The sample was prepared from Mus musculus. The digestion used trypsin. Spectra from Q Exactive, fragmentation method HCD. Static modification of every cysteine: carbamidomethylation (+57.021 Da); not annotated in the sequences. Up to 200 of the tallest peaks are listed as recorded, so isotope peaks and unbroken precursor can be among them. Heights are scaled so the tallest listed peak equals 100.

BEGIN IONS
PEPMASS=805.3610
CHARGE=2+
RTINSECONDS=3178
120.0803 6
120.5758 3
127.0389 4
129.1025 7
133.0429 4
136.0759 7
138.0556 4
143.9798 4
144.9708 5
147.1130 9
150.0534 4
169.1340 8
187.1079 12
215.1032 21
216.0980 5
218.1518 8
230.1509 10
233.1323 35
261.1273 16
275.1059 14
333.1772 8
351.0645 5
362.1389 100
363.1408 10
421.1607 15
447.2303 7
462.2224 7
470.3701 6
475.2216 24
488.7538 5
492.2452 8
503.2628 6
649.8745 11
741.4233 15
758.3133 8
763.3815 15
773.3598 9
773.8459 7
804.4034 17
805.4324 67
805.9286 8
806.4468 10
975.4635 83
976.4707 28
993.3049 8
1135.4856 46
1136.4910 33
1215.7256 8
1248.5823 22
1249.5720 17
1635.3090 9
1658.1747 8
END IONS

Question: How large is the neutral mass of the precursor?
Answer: The expression (m/z − 1.00728) × 2 evaluates to 1608.707 Da.

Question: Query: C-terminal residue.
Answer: Lysine, written K.

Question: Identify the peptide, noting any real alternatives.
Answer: DVM(ox)ICPDTSLEDAK
Confidence: 99%

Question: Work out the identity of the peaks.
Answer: [(362.1389, "b3"), (975.4635, "y9"), (1135.4856, "y10"), (233.1323, "internal M(ox)I-28"), (1136.4910, "y10+i"), (976.4707, "y9+i"), (475.2216, "b4"), (1248.5823, "y11"), (215.1032, "b2"), (261.1273, "internal M(ox)I"), (421.1607, "internal M(ox)IC"), (763.3815, "y7"), (187.1079, "a2"), (363.1408, "b3+i"), (773.3598, "p-64(2+)"), (147.1130, "y1"), (218.1518, "y2"), (333.1772, "y3"), (129.1025, "y1-18"), (462.2224, "y4"), (447.2303, "a4"), (133.0429, "immonium C(cam)")]

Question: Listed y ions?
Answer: y1, y2, y3, y4, y7, y9, y10 and y11.

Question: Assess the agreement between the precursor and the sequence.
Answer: The calculated m/z equals 805.3578; accordingly, the error equals +3.9 ppm.

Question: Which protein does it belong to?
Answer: Parkinson disease protein 7 homolog (Park7, Q99LX0), residues 49 to 62.

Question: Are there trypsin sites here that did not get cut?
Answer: No missed cleavages.